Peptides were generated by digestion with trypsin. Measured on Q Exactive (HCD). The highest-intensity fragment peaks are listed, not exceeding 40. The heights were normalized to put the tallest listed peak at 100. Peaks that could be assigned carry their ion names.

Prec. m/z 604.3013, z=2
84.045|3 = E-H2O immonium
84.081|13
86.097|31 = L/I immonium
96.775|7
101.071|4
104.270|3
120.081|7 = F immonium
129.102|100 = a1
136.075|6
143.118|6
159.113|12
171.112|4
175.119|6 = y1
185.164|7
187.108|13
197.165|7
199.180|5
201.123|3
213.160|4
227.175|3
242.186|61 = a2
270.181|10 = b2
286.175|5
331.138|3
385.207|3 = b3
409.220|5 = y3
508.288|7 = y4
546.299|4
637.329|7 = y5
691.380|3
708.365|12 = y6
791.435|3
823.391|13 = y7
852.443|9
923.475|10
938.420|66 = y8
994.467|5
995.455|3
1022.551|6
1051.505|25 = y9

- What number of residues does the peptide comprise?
  10 residues long.

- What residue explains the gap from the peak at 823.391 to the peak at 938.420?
  Observed 115.029, residue mass 115.027, matched to aspartate (D).

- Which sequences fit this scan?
    (cam)-VLDDAEVFSR, 85%

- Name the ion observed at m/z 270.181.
  m/z 270.181 corresponds to b2, i.e. the first 2 residues (VL), charge 1+.

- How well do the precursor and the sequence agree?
  The calculated m/z equals 604.3013; accordingly, the error equals 0.0 ppm.

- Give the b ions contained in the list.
  b2 and b3.

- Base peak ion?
  At m/z 129.102 the ion is a1, which denotes the first residue (V), charge 1+, minus CO.